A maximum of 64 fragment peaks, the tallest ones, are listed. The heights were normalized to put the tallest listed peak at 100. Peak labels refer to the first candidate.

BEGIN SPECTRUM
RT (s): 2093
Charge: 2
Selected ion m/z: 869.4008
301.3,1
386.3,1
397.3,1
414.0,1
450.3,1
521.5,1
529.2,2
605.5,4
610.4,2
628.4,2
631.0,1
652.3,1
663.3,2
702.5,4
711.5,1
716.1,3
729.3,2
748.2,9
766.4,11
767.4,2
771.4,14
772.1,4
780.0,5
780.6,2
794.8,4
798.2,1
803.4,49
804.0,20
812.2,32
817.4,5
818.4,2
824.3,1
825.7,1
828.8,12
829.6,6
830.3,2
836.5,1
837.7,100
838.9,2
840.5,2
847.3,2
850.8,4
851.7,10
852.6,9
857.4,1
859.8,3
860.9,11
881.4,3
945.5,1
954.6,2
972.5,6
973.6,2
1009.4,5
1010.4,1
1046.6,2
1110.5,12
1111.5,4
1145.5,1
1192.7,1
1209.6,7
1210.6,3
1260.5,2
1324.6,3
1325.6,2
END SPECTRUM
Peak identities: 652.3 -> y5, 766.4 -> y6, 881.4 -> y7, 1009.4 -> y8, 1110.5 -> y9, 1209.6 -> y10, 605.5 -> y10^2, 1324.6 -> y11, 663.3 -> y11^2, 748.2 -> y13^2, 812.2 -> y14^2, 972.5 -> b9, 803.4 -> y14-18^2, 767.4 -> y6 13C, 973.6 -> b9 13C, 1010.4 -> y8 13C, 1111.5 -> y9 13C, 1210.6 -> y10 13C, 1325.6 -> y11 13C
Matches:
- DQGLDVTKDNMAM[+15.9949]QR, 95%
- DQGLDVTKDNM[+15.9949]AMQR, 5%
The doubt is over which residue is modified.
Molecular formula: C68H116N22O27S2; Mass error: +2.8 ppm; Matched intensity: 38%; Bonds covered: 9 of 14; Residues the ladder does not order: G3-L4, M11-R15

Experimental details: The sample derives from Magallana gigas. Recorded for this sample: material: gill mitochondria. The sample was digested using trypsin. Peptide fragmentation: CID. Fragment m/z values are accurate only to about 0.5.